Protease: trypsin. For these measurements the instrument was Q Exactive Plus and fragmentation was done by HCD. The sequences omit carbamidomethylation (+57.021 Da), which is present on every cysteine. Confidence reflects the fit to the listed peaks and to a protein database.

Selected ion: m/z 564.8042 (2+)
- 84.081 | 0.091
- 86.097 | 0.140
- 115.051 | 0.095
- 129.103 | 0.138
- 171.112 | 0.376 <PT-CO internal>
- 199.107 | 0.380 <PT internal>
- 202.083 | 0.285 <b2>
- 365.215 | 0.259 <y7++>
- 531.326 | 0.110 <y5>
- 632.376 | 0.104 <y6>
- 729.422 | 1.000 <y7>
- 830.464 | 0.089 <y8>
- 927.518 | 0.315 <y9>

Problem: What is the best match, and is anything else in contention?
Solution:
1. SNPTPTGVVTR (99%)

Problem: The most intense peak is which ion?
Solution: The ion y7 gives the peak at m/z 729.422; it corresponds to the last 7 residues (PTGVVTR), charge 1+.

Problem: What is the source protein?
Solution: Glutamate--tRNA ligase (gltX, Q9A721), residues 2 to 12.

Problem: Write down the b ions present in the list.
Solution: b2.